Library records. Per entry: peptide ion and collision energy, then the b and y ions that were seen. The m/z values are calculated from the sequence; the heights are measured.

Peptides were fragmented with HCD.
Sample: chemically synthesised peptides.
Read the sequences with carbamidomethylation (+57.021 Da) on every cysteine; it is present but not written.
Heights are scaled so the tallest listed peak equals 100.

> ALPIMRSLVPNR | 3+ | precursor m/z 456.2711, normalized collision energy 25
(175.119 2.3) "y1"
(185.128 7.8) "b2"
(193.611 2.1) "y3++"
(243.145 0.3) "y4++"
(282.181 0.3) "b3"
(386.215 9.8) "y3"
(421.254 0.7) "y7++"
(485.283 1.4) "y4"
(486.774 12.3) "y8++"
(543.316 9.7) "y9++"
(591.842 100.0) "y10++"
(685.399 0.4) "y6"

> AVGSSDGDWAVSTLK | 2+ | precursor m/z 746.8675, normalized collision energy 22
(147.113 7.0) "y1"
(171.113 42.4) "b2"
(228.134 14.8) "b3"
(260.197 6.2) "y2"
(315.166 15.8) "b4"
(361.245 8.6) "y3"
(402.198 4.3) "b5"
(448.277 50.5) "y4"
(517.225 11.1) "b6"
(547.345 16.2) "y5"
(574.247 1.0) "b7"
(589.788 8.9) "y11++"
(618.382 20.1) "y6"
(633.304 9.3) "y12++"
(661.815 70.1) "y13++"
(689.274 6.6) "b8"
(711.349 19.7) "y14++"
(804.461 21.6) "y7"
(875.353 9.5) "b9"
(919.488 9.0) "y8"
(946.390 8.2) "b10"
(976.510 34.8) "y9"
(1045.458 15.9) "b11"
(1091.537 34.5) "y10"
(1132.491 2.6) "b12"
(1178.569 46.1) "y11"
(1265.601 18.3) "y12"
(1322.622 100.0) "y13"
(1346.622 2.3) "b14"

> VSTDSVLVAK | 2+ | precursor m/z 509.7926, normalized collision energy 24
(147.113 50.2) "y1"
(187.108 71.2) "b2"
(218.150 19.8) "y2"
(317.218 9.2) "y3"
(403.182 10.3) "b4"
(416.742 12.3) "y8++"
(460.258 12.6) "y9++"
(616.403 22.3) "y6"
(731.430 33.0) "y7"
(832.477 100.0) "y8"
(919.509 56.6) "y9"

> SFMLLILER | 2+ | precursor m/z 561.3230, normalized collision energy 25
(175.119 23.2) "y1"
(235.108 79.4) "b2"
(304.162 18.1) "y2"
(366.148 56.7) "b3"
(417.246 34.9) "y3"
(444.273 12.6) "y7++"
(479.232 30.8) "b4"
(530.330 71.2) "y4"
(592.316 12.5) "b5"
(643.414 100.0) "y5"
(705.400 8.2) "b6"
(756.498 78.0) "y6"
(887.538 90.3) "y7"

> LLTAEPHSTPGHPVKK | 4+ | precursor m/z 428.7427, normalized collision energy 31
(147.113 14.8) "y1"
(227.175 28.0) "b2"
(236.168 17.2) "y4++"
(275.208 16.2) "y2"
(304.698 3.1) "y5++"
(363.205 6.9) "y10+++"
(374.276 3.4) "y3"
(381.735 16.5) "y7++"
(395.556 42.2) "y11+++"
(438.570 5.0) "y12+++"
(462.249 9.9) "y13+++"
(471.329 58.1) "y4"
(475.775 5.9) "y9++"
(495.932 53.0) "y14+++"
(533.626 5.6) "y15+++"
(544.304 32.9) "y10++"
(592.830 100.0) "y11++"
(657.352 16.4) "y12++"
(692.870 35.3) "y13++"
(743.394 24.4) "y14++"
(762.462 21.2) "y7"
(863.510 5.5) "y8"
(950.542 18.9) "y9"
(1087.601 2.4) "y10"

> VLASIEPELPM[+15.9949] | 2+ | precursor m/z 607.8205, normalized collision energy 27
(166.053 18.0) "y1"
(213.160 9.6) "b2"
(263.106 100.0) "y2"
(284.197 4.1) "b3"
(371.229 3.6) "b4"
(376.190 6.0) "y3"
(484.313 2.2) "b5"
(602.285 19.3) "y5"
(613.356 6.5) "b6"
(710.408 1.9) "b7"
(731.328 3.9) "y6"
(839.451 4.6) "b8"
(931.444 1.0) "y8"
(1002.481 1.6) "y9"

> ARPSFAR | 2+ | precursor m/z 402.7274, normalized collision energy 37
(175.119 53.8) "y1"
(228.146 27.6) "b2"
(246.156 6.1) "y2"
(280.153 1.4) "b5++"
(289.158 21.2) "y5++"
(315.672 0.3) "b6++"
(325.198 0.4) "b3"
(367.209 4.6) "y6++"
(393.224 11.3) "y3"
(412.230 14.1) "b4"
(480.257 33.5) "y4"
(559.299 27.8) "b5"
(577.309 100.0) "y5"
(630.336 6.4) "b6"

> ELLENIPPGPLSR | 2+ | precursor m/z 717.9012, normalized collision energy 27
(175.119 0.8) "y1"
(243.134 8.7) "b2"
(262.151 0.6) "y2"
(356.218 3.2) "b3"
(362.211 4.2) "y7++"
(472.288 1.0) "y4"
(485.261 2.1) "b4"
(529.309 1.5) "y5"
(599.304 7.4) "b5"
(626.362 6.2) "y6"
(712.388 13.6) "b6"
(723.415 100.0) "y7"
(809.440 0.7) "b7"
(836.499 5.3) "y8"
(950.542 9.4) "y9"
(1079.584 6.3) "y10"
(1192.668 2.0) "y11"

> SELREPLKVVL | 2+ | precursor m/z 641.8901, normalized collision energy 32
(132.102 3.0) "y1"
(217.082 6.7) "b2"
(231.170 12.9) "y2"
(330.239 1.7) "y3"
(356.685 1.3) "b6++"
(413.227 0.7) "b7++"
(458.334 2.6) "y4"
(477.274 17.1) "b8++"
(486.267 3.8) "b4"
(526.809 100.0) "b9++"
(533.853 3.7) "y9++"
(576.343 37.4) "b10++"
(615.310 11.0) "b5"
(712.362 2.5) "b6"
(825.446 74.8) "b7"
(953.541 46.5) "b8"
(1052.610 14.0) "b9"
(1066.698 1.0) "y9"

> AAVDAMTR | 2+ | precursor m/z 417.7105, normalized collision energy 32
(143.081 25.6) "b2"
(175.119 11.7) "y1"
(242.150 2.6) "b3"
(276.167 5.8) "y2"
(346.673 0.6) "y6++"
(357.177 1.1) "b4"
(407.207 11.3) "y3"
(478.244 63.6) "y4"
(593.271 100.0) "y5"
(692.340 48.5) "y6"
(763.377 8.0) "y7"

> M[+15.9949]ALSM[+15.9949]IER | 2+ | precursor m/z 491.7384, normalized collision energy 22
(175.119 11.6) "y1"
(219.080 51.5) "b2"
(304.162 15.8) "y2"
(326.160 2.0) "y5++"
(332.164 49.5) "b3"
(382.702 8.4) "y6++"
(417.246 12.9) "y3"
(418.221 1.4) "y7++"
(419.196 5.7) "b4"
(564.281 12.0) "y4"
(566.231 2.8) "b5"
(651.313 100.0) "y5"
(679.315 2.9) "b6"
(764.397 68.2) "y6"
(808.358 4.3) "b7"
(835.434 13.2) "y7"